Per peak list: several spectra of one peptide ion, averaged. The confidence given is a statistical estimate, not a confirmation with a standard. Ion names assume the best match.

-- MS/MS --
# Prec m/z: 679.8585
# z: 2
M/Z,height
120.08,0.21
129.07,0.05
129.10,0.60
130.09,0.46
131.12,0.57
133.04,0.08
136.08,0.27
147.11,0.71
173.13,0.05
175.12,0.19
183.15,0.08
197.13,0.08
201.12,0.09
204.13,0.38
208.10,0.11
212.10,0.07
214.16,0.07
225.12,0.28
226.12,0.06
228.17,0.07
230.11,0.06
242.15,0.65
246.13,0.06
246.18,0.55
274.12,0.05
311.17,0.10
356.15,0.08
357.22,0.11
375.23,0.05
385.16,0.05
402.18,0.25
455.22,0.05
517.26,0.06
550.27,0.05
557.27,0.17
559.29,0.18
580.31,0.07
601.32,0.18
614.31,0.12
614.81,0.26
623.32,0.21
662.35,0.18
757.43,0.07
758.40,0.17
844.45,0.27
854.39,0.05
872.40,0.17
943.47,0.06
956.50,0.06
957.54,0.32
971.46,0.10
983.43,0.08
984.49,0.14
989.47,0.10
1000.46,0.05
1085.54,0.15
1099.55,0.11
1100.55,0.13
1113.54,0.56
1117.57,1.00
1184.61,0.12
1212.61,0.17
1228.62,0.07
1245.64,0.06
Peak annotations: 147.11 y1 | 246.18 y2 | 375.23 y3 | 601.32 y5 | 757.43 y6 | 844.45 y7 | 957.54 y8 | 1117.57 y9 | 559.29 y9++ | 1245.64 y10 | 623.32 y10++ | 242.15 b2 | 402.18 b3 | 758.40 b6 | 984.49 b8 | 1113.54 b9 | 557.27 b9++ | 1212.61 b10 | 129.10 y1-H2O | 130.09 y1-NH3 | 228.17 y2-H2O | 357.22 y3-H2O | 1099.55 y9-H2O | 1100.55 y9-NH3 | 614.31 y10-H2O++ | 614.81 y10-NH3++ | 225.12 b2-NH3 | 385.16 b3-NH3 | 214.16 a2 | 956.50 a8 | 1085.54 a9 | 1184.61 a10 | 173.13 LS-CO internal | 201.12 LS internal | 246.13 C(+57.02)L-CO internal | 274.12 C(+57.02)L internal | 356.15 PEE internal | 455.22 PEEV internal | 517.26 C(+57.02)LSR internal | 133.04 immonium C(cam)
Peptide: LQC(+57.02)LSRPEEVK
How sure: high, 99%
Modifications: carbamidomethylation on C3
Elemental formula: C57H99N17O19S

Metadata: Sample species: Escherichia coli. These are HCD spectra.